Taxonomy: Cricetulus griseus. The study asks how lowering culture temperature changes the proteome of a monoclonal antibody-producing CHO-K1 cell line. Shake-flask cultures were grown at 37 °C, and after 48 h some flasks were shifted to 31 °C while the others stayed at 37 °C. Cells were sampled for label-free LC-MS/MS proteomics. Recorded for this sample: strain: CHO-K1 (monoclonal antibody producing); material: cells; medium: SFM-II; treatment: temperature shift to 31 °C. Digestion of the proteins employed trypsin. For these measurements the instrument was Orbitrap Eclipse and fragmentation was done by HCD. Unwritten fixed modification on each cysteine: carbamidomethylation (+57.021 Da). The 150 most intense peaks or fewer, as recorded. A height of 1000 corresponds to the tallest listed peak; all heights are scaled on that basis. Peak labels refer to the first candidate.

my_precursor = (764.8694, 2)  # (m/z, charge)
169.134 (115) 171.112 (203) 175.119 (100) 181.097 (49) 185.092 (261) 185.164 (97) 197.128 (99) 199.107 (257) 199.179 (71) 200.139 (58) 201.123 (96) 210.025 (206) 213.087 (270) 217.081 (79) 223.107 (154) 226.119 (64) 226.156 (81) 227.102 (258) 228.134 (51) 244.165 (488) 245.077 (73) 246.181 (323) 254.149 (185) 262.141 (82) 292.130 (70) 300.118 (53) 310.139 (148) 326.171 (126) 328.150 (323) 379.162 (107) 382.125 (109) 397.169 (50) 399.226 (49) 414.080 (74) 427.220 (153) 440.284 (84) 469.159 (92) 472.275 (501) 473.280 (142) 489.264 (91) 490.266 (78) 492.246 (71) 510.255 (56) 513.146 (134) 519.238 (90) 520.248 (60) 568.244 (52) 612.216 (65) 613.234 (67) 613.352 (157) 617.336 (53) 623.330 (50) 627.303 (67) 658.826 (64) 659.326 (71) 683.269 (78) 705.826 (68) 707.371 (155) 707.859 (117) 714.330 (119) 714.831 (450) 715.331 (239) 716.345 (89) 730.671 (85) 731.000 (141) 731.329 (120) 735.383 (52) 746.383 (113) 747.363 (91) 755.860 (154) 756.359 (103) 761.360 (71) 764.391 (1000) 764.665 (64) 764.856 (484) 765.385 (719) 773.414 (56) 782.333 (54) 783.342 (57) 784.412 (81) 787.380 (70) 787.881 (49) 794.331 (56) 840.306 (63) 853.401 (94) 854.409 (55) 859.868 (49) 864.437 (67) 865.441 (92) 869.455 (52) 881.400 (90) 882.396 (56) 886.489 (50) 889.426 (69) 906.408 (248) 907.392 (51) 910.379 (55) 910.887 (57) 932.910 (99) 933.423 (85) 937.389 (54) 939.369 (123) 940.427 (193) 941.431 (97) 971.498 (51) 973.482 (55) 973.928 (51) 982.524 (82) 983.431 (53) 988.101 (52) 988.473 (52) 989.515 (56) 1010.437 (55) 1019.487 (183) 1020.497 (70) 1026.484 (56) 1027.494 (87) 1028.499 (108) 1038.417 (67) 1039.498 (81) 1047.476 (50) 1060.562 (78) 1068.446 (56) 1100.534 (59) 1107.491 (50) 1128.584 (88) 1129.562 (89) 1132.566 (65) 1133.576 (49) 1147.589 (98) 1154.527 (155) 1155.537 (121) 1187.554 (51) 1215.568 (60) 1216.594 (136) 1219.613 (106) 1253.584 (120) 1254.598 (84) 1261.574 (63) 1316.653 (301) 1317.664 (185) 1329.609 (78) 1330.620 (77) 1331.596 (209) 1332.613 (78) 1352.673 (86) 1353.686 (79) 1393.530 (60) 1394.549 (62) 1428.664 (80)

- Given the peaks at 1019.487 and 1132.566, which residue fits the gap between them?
  Here the gap is 113.079, a match for leucine or isoleucine (L/I) with its residue mass of 113.084.

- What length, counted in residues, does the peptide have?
  Peptide length = 14 residues.

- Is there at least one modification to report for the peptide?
  No.

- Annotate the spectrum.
  y1 +R (175.119), y6 (617.336), y7 +E (746.383), y8 +C (906.408), y9 +L (1019.487), y10 +L (1132.566), y11 +S (1219.613), y12 +P (1316.653), y12 2+ (658.826), y13 2+ +P (707.371), b2 +DP (213.087), b3 +P (310.139), b4 +S (397.169), b5 +L (510.255), b6 +L (623.330), b3-H2O (292.130), b4-H2O (379.162), b5-H2O (492.246), b10-H2O (1107.491), a2 (185.092), prec-H2O 2+ (755.860), y12 2+ isotope (659.326), prec-H2O 2+ isotope (756.359), y9 isotope (1020.497), y10 isotope (1133.576), y12 isotope (1317.664)

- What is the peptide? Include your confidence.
  DPPSLLCEVNTGAR - secure, 99%

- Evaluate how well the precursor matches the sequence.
  Since the calculated m/z is 764.8748, the error works out to -7.1 ppm.

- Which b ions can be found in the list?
  b2, b3, b4, b5 and b6.

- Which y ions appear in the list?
  y1, y6, y7, y8, y9, y10, y11, y12 and y13.